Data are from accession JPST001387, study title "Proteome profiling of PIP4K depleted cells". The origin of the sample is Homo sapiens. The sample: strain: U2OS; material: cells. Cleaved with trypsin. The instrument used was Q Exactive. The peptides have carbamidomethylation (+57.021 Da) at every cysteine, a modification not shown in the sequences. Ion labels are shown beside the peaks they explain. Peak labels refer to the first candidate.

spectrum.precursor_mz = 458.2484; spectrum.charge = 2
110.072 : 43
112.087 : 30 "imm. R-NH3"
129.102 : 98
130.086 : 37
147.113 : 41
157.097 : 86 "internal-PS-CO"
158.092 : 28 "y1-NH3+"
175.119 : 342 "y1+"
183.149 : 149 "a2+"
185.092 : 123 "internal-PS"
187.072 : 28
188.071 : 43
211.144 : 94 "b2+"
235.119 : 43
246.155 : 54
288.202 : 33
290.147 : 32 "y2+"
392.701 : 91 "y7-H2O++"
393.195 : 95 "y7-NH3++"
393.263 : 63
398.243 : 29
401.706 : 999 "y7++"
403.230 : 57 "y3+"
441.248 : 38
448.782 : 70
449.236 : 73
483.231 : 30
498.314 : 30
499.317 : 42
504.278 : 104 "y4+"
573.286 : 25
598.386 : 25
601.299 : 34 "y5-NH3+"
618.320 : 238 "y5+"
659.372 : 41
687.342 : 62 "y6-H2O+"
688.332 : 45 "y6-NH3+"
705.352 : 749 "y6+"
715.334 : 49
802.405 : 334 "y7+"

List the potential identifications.
LPSNTLDR
Assignment confidence: very high, 99%

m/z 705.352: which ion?
You are looking at y6+ at m/z 705.352, which corresponds to the last 6 residues (SNTLDR), charge 1+.

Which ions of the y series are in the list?
y1, y2, y3, y4, y5, y6 and y7.

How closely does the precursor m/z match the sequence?
m/z calculated: 458.2483. Resulting error: +0.1 ppm.

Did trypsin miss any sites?
Missed cleavages: none.